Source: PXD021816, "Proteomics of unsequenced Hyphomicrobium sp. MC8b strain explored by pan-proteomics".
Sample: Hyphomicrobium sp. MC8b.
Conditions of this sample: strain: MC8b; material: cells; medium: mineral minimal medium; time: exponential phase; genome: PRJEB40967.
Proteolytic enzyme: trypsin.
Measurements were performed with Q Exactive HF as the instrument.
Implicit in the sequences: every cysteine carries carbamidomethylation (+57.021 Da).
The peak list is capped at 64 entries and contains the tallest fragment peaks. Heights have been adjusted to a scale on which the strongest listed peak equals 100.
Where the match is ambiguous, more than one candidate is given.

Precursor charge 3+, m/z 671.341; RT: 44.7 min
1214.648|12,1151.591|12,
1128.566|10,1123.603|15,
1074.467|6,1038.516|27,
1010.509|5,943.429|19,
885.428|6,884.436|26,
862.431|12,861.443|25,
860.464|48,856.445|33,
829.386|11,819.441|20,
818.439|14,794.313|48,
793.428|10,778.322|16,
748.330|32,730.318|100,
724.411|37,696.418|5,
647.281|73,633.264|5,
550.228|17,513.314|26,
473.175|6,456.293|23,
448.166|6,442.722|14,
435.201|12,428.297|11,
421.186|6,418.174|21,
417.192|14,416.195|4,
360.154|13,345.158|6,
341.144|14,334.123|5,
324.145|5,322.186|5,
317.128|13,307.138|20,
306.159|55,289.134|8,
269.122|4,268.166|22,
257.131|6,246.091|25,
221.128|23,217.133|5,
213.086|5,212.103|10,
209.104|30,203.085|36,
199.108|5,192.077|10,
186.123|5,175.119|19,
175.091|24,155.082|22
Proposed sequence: SRLVGPNCPGLLTPDQCK (prob. 50%); else SRLVGPNCPGILTPDQCK (prob. 50%)
Measured neutral mass: 2011.001 Da
Labelled peaks (first sequence):
268.166	internal PGL
269.122	internal GPN
289.134	y2-H2O+
307.138	y2+
324.145	y5++
341.144	internal PDQ
417.192	y3-H2O+
418.174	y3-NH3+
428.297	a4+
435.201	y3+
442.722	b8++
456.293	b4+
513.314	b5+
550.228	y4+
647.281	y5+
696.418	a7+
724.411	b7+
730.318	y6-H2O+
748.330	y6+
856.445	a8+
884.436	b8+
1038.516	b10+
1123.603	a11+
1128.566	y10+
1151.591	b11+
Likely co-fragmented peptide: MAMNVPM[Oxidation]EDMR/2 at m/z 670.78, with y1+ 175.119, b2+ 203.085, y2+ 306.159, b3+ 334.123, y3+ 421.186, b4+ 448.166, y6+ 794.313